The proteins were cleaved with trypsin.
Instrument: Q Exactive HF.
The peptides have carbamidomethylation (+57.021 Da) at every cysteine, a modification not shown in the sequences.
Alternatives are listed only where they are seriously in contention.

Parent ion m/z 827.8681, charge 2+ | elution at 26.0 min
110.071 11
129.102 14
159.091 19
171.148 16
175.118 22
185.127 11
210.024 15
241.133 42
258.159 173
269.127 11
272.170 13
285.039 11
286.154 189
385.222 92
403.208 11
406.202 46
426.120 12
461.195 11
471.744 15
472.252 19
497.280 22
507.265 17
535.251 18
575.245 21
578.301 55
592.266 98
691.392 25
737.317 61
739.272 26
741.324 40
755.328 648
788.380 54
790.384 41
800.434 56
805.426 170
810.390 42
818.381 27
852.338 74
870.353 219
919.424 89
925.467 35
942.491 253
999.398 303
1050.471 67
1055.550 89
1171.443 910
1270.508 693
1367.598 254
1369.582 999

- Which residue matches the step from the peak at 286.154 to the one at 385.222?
  The spacing of 99.068 matches valine (V), whose residue mass is 99.068.

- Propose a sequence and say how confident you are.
  WVVVGDEN(+0.98)YGEGSSR
Certainty: 99%
Other contenders: -

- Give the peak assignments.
  1369.582 -> y13+; 1171.443 -> y11+; 1270.508 -> y12+; 755.328 -> y7+; 999.398 -> y9+; 870.353 -> y8+; 286.154 -> b2+; 258.159 -> a2+; 592.266 -> y6+; 385.222 -> b3+; 852.338 -> y8-H2O+; 737.317 -> y7-H2O+; 406.202 -> y4+; 175.118 -> y1+; 159.091 -> imm W

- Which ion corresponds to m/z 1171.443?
  At m/z 1171.443: y11+, corresponding to the last 11 residues (GDENYGEGSSR), charge 1+.

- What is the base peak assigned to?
  m/z 1369.582 = y13+; the last 13 residues (VVGDENYGEGSSR), charge 1+.